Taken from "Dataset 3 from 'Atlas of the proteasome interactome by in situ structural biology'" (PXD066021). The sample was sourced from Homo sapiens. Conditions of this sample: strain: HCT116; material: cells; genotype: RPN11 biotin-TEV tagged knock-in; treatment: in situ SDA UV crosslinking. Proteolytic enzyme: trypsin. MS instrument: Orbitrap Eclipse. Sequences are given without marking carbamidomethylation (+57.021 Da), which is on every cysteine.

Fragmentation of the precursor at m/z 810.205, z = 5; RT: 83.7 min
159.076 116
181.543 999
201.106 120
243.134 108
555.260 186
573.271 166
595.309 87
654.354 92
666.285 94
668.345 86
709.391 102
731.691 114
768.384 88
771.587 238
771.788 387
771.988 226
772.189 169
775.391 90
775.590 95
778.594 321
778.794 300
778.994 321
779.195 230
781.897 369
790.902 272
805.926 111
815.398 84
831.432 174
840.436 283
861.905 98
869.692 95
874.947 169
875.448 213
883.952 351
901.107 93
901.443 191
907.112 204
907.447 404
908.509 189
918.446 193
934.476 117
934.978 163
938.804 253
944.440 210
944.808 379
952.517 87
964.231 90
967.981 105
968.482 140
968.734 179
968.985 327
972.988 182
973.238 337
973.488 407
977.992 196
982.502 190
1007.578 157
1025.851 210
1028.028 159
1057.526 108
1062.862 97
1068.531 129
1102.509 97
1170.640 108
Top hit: GTPMSVGTLEEIIDDNHAIVSTSVGSEHYVSILSFVDK - very likely
Mods: none
Chemical formula: C177H280N44O62S
Cleavages seen: 16 of 37
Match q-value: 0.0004
From protein: 26S proteasome regulatory subunit 4 (PSMC1, P62191)
Taxon: Homo sapiens
Observed mass: 4045.989 Da
Residues whose order the peaks leave open: G1-T2, P3-V6, G7-L9, D14-V20, G25-E27, S31-L33, S34-K38
Ions assigned: 595.309 = y5, 908.509 = y8, 1007.578 = y9, 1170.640 = y10, 654.354 = y11^2+, 790.902 = y14^2+, 840.436 = y15^2+, 883.952 = y16^2+, 934.476 = y17^2+, 977.992 = y18^2+, 907.112 = y25^3+, 944.808 = y26^3+, 982.502 = y27^3+, 1068.531 = y29^3+, 778.594 = y36^5+, 159.076 = b2, 573.271 = b6, 1102.509 = b11, 781.897 = y14-18^2+, 831.432 = y15-18^2+, 874.947 = y16-18^2+, 968.985 = y18-18^2+, 555.260 = b6-18, 778.794 = y36^5+ M+1, 778.994 = y36^5+ M+2, 779.195 = y36^5+ M+3, 875.448 = y16-18^2+ M+1, 907.447 = y25^3+ M+1, 934.978 = y17^2+ M+1